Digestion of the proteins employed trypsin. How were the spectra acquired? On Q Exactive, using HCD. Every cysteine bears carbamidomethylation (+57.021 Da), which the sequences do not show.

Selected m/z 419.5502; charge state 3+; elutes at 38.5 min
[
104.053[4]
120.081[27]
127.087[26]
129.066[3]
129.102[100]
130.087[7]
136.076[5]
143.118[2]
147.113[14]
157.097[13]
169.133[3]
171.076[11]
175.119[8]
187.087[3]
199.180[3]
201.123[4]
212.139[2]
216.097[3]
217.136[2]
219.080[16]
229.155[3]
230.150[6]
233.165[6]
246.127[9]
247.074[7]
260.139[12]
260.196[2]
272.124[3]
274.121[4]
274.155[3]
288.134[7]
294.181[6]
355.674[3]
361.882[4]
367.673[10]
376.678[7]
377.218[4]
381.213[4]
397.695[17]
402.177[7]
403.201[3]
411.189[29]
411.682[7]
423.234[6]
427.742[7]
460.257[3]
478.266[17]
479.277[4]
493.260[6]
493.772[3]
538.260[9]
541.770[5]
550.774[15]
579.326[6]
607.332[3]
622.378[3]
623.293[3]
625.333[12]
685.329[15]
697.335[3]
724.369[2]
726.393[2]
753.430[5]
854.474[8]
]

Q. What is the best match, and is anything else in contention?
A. {"GVDMTKFPSFK": "very strong, 99%"}

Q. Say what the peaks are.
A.
ion	m/z
y1	147.11
y2	294.18
y3	381.21
y4	478.27
y5	625.33
y6	753.43
y6²⁺	377.22
y7	854.47
y7²⁺	427.74
y8²⁺	493.26
y9²⁺	550.77
b2	157.10
b3	272.12
y1-NH3	130.09
y4-H2O	460.26
y9-H2O²⁺	541.77
a2	129.10
int TK-H2O	212.14
int DM-CO	219.08
int TK	230.15
int DM	247.07
imm(M)	104.05
imm(F)	120.08

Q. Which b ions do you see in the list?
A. b2 and b3.

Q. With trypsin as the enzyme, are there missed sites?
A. Yes: after K6 (1 in all).